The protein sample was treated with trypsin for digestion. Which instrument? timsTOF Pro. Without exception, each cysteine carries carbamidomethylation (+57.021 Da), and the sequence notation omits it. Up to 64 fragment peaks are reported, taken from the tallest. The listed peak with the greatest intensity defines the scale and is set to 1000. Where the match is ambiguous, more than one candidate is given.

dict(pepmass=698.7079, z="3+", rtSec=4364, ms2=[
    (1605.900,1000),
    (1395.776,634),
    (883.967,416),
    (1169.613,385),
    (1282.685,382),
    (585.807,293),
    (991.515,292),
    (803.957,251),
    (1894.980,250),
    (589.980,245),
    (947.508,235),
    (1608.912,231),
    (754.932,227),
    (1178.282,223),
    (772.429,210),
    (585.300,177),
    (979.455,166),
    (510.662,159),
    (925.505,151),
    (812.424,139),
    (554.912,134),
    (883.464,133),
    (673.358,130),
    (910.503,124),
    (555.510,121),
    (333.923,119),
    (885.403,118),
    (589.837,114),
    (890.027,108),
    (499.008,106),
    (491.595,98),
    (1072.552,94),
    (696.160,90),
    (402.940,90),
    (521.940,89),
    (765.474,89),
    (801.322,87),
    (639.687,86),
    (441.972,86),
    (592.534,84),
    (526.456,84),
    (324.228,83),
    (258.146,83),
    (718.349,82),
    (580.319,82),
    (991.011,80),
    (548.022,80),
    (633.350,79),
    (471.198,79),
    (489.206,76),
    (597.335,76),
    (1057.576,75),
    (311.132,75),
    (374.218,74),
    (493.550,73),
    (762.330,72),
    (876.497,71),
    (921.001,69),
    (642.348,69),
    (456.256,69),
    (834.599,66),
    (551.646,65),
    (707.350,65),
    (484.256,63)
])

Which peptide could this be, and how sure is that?
- LSGACPLILPYHVALDQAR (confident)

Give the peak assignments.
{"b3": 258.146, "internal PLI": 324.228, "y3": 374.218, "b5-H2O": 471.198, "internal CPLI": 484.256, "b5": 489.206, "y10++": 585.300, "y6": 673.358, "y13++": 754.932, "y7": 772.429, "b8": 812.424, "y15++": 883.464, "b9": 925.505, "y17++": 947.508, "y18++": 991.011, "y9": 1072.552, "y10": 1169.613, "y11": 1282.685, "y12": 1395.776, "b15": 1605.900}